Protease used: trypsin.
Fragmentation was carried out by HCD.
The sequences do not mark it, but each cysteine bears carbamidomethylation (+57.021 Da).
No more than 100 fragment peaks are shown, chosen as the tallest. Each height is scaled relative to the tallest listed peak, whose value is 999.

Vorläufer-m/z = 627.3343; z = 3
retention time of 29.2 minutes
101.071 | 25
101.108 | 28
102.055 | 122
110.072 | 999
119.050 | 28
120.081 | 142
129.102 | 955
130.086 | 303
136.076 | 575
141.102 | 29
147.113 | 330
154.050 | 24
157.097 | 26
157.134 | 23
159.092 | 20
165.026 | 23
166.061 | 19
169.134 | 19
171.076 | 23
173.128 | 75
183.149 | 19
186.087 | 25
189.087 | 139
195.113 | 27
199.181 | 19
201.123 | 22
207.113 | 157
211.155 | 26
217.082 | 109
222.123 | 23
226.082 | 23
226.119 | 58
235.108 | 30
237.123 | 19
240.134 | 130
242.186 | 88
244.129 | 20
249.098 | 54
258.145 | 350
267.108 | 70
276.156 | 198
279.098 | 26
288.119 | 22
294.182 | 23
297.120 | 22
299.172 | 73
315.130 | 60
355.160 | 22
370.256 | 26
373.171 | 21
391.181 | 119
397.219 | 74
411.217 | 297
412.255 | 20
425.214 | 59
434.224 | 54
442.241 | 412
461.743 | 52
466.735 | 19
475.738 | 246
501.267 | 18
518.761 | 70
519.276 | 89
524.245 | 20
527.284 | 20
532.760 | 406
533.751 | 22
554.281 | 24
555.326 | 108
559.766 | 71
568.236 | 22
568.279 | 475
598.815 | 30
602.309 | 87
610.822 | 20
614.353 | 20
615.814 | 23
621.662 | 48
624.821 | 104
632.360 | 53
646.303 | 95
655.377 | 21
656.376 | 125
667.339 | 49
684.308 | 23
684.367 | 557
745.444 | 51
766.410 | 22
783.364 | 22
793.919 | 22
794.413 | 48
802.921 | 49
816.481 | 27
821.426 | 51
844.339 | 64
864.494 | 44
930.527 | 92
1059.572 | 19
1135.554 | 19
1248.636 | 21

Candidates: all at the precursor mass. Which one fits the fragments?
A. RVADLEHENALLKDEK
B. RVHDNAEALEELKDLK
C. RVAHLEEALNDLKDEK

Option A. The b and y ions that match come to 22 for A, 4 for B and 8 for C.

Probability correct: 99%
Matched peaks:
ion	m/z
imm(H)	110.072
y1-H2O	129.102
b6	684.367
b10^2	568.279
b4	442.241
b9^2	532.760
y2-H2O	258.145
y1	147.113
y1-NH3	130.086
b7^2	411.217
b8^2	475.738
y2	276.156
b2-NH3^2	120.081
a6	656.376
imm(E)	102.055
y3	391.181
b5	555.326
b11^2	624.821
y8	930.527
y4	519.276
LK internal	242.186
NAL internal	299.172
b10-NH3^2	559.766
EH internal	267.108
ENA internal	315.130
b4-NH3	425.214
EH-H2O internal	249.098
y5	632.360
b7	821.426
y6	745.444
b6-NH3	667.339
b14^2	802.921
parent-NH3^3	621.662
b14-NH3^2	794.413
y10^2	598.815
imm(K)	101.108
y7	816.481
NA internal	186.087
b11-H2O^2	615.814
b14-H2O^2	793.919
ENA-H2O internal	297.120
b11	1248.636
y3-H2O	373.171
KD internal	244.129
NALL internal	412.255
b9-NH3^2	524.245
y5-H2O	614.353
y9	1059.572
b8-H2O^2	466.735
b10	1135.554
y4-H2O	501.267